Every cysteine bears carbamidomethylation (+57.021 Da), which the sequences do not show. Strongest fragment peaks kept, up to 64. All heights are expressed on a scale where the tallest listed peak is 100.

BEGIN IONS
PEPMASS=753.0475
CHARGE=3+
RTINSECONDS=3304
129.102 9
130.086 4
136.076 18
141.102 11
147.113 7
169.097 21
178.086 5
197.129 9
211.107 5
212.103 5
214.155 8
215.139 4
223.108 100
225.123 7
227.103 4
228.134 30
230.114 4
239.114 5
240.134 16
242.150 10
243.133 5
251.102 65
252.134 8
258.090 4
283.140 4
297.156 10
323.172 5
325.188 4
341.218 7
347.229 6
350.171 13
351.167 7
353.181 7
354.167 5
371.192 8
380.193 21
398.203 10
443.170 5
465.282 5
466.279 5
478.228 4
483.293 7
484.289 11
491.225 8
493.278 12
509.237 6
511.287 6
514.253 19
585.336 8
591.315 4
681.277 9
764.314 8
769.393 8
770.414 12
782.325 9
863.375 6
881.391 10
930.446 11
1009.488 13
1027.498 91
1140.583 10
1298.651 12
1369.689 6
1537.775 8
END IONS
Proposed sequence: SYVQLEPAAGTLPCGQTHTVK [99%]
Intensity explained: 83% | Bonds covered: 15 of 20 | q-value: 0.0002 | Observed mass: 2256.121 Da | Residues whose order the peaks leave open: S1-Y2, P7-A8, G10-T11, G15-Q16, T19-V20
Marked peaks: {"129.102": "y1-H2O", "130.086": "y1-NH3", "136.076": "imm. Y", "141.102": "internal PA-CO", "147.113": "y1", "169.097": "internal PA", "197.129": "internal TL-H2O", "212.103": "internal QT-H2O", "214.155": "internal QL-CO", "215.139": "internal TL", "223.108": "a2", "225.123": "internal LE-H2O", "227.103": "internal EP", "228.134": "internal VQ", "230.114": "internal QT", "239.114": "internal TH", "240.134": "internal PAA", "242.150": "internal QL", "243.133": "internal LE", "251.102": "b2", "258.090": "internal PC", "297.156": "internal PAAG", "341.218": "internal VQL", "347.229": "y3", "350.171": "b3", "353.181": "internal QLE-H2O", "371.192": "internal QLE", "398.203": "internal PAAGT", "443.170": "internal PCGQ", "466.279": "y4-H2O", "478.228": "b4", "484.289": "y4", "511.287": "internal PAAGTL", "514.253": "y9++", "585.336": "y5", "591.315": "b5", "681.277": "internal PCGQTH", "769.393": "y15++", "770.414": "y7", "930.446": "y8", "1009.488": "y9-H2O", "1027.498": "y9", "1140.583": "y10", "1298.651": "y12", "1369.689": "y13", "1537.775": "y15"}

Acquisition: Proteolytic enzyme: trypsin. These spectra were measured on Q Exactive.